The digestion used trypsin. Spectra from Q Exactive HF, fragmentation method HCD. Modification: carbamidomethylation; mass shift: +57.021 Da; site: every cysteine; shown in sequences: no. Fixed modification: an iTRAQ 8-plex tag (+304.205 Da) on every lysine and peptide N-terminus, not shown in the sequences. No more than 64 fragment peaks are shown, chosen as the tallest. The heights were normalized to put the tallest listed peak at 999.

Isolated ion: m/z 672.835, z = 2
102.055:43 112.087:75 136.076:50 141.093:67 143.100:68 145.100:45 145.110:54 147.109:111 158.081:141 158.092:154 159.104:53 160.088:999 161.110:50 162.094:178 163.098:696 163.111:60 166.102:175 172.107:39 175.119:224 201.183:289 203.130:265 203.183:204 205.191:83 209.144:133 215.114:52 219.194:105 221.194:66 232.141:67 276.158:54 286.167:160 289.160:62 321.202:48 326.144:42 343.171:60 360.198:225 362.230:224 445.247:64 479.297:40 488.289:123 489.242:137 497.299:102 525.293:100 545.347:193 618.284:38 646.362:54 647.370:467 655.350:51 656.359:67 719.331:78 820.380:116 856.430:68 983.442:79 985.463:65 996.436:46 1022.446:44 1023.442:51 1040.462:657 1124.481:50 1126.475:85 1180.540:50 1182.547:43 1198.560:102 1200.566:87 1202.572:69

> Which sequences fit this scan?
GYTTEEQGR
Probability correct: 99%

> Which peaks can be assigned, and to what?
y3 = 360.198, y1 = 175.119, b1 = 362.230, y1-NH3 = 158.092, y4 = 489.242, y7 = 820.380, a2 = 497.299, b2 = 525.293, y8 = 983.442, y6 = 719.331, immonium R-NH3 = 112.087, b5 = 856.430, y2 = 232.141, y3-NH3 = 343.171, y2-NH3 = 215.114, immonium Y = 136.076, immonium E = 102.055, y5 = 618.284

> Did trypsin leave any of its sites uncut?
There are none.

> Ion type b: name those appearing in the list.
b1, b2 and b5.